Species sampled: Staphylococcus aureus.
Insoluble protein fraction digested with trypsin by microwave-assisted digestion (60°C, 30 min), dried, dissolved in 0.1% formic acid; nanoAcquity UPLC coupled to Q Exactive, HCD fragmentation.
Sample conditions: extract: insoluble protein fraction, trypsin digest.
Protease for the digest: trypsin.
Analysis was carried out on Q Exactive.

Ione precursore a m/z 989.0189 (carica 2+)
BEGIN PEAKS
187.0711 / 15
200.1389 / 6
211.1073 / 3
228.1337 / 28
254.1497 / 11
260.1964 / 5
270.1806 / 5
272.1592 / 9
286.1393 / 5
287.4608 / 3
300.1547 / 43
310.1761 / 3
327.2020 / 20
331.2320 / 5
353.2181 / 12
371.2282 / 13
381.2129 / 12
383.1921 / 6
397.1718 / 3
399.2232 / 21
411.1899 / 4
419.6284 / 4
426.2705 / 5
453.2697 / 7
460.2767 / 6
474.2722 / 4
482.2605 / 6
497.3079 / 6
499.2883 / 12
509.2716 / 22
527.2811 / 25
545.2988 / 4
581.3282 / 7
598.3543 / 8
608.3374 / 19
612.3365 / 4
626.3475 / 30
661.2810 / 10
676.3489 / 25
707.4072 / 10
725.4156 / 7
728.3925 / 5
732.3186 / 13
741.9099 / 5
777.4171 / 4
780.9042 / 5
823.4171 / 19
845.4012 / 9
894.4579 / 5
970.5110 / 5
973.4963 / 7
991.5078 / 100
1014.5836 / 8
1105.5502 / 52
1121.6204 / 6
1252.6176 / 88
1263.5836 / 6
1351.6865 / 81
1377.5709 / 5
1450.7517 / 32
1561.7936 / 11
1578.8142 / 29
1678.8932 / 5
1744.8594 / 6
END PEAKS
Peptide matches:
  EGIVQVVFNPAFSEEALK (prob. 99%)
Modified residues: none
Molecular formula: C91H141N21O28
Precursor error: -1.1 ppm
Share of listed intensity explained: 83%
Bond coverage: 14 of 17
Order not shown by the fragments: E1-G2, S13-E14, L17-K18
Fragment assignments: 187.0711 [b_2], 200.1389 [int. VQ-CO], 228.1337 [int. VQ], 260.1964 [y_2], 270.1806 [int. GIV], 272.1592 [a_3], 300.1547 [b_3], 327.2020 [int. VQV], 331.2320 [y_3], 371.2282 [a_4], 381.2129 [b_4-H2O], 399.2232 [b_4], 426.2705 [int. VQVV], 460.2767 [y_4], 474.2722 [int. QVVF], 499.2883 [a_5], 509.2716 [b_5-H2O], 527.2811 [b_5], 598.3543 [a_6], 608.3374 [b_6-H2O], 626.3475 [b_6], 661.2810 [int. PAFSEE], 676.3489 [y_6], 707.4072 [b_7-H2O], 725.4156 [b_7], 780.9042 [y_14-H2O²⁺], 823.4171 [y_7], 894.4579 [y_8], 973.4963 [y_9-H2O], 991.5078 [y_9], 1105.5502 [y_10], 1252.6176 [y_11], 1351.6865 [y_12], 1450.7517 [y_13], 1561.7936 [y_14-NH3], 1578.8142 [y_14]